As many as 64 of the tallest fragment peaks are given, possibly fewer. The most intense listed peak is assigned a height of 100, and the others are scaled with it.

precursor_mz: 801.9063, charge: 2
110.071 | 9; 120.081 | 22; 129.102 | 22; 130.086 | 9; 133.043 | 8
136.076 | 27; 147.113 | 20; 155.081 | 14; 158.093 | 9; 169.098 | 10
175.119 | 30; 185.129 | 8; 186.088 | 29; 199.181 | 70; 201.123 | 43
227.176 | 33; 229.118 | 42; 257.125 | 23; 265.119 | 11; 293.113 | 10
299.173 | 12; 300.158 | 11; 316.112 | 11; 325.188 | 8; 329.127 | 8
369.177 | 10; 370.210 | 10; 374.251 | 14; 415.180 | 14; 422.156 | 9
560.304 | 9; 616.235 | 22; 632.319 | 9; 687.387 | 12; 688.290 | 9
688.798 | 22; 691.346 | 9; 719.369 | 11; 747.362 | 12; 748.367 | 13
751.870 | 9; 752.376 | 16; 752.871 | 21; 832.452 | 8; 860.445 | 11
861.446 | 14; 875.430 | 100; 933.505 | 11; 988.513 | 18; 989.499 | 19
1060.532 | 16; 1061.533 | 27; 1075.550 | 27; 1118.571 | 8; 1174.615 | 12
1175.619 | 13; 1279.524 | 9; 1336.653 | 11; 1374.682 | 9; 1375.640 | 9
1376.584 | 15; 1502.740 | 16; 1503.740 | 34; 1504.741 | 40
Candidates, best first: none found
Measured neutral mass: 1601.798 Da

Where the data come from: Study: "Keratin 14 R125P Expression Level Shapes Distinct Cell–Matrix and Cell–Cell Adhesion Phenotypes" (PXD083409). organism=Homo sapiens. Sample conditions: material: integrin adhesion complexes from keratinocytes; time: 72 h culture; extract: DTBP-crosslinked integrin adhesion complex isolation, in-gel trypsin digestion. The digest was prepared with trypsin. Analysis was carried out on Q Exactive HF.